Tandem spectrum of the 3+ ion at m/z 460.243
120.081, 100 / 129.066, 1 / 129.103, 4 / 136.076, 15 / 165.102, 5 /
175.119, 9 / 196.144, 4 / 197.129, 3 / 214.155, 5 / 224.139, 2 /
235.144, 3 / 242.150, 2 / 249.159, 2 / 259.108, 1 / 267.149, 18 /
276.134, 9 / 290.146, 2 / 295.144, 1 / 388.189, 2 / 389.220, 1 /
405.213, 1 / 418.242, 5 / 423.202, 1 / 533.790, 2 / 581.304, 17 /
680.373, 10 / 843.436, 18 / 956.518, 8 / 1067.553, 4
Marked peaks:
175.119	y1
290.146	y2
418.242	y3
581.304	y4
680.373	y5
843.436	y6
956.518	y7
295.144	b2
423.202	b3
1067.553	y8-NH3
533.790	y8-H2O²⁺
267.149	a2
214.155	int QL-CO
242.150	int QL
276.134	int FQ
389.220	int FQL
405.213	int QLY
120.081	imm. F
136.076	imm. Y
Putative peptide: FFQLYVYKDR - very high
Modified residues: none; Molecular formula: C68H95N15O16; Theoretical neutral mass: 1377.7081 Da; Backbone bonds with an ion: 8 of 9; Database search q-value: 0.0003

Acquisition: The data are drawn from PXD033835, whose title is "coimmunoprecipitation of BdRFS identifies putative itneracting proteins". Species: Brachypodium distachyon. The peptides come from proteins digested with trypsin. Acquired on Q Exactive HF. Multiply charged fragments may be listed at their singly charged m/z, since the data were charge-deconvoluted.